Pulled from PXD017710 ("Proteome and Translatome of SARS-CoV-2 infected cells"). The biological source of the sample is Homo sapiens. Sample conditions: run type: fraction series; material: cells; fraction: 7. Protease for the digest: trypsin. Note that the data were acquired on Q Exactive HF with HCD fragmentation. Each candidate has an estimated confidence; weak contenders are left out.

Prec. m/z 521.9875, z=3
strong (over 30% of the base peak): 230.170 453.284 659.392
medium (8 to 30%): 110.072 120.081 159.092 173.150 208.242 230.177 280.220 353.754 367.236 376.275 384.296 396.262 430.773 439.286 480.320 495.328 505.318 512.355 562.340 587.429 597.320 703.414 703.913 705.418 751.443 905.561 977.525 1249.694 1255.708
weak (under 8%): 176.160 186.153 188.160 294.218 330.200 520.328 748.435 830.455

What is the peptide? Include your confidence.
1. (+229.16)-K(+229.16)FGNPGEK(+229.16): firm

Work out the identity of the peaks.
* 120.08 = F immonium
* 230.17 = tag ion
* 294.22 = b1++
* 330.20 = y4++
* 376.28 = y1
* 396.26 = b3++
* 453.28 = b4++
* 505.32 = y2
* 562.34 = y3
* 587.43 = b1
* 659.39 = y4
* 830.46 = y6
* 905.56 = b4
* 977.53 = y7

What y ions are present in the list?
y1, y2, y3, y4, y6 and y7.

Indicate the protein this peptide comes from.
Probable ATP-dependent RNA helicase DDX5 (DDX5, P17844), residues 33 to 40.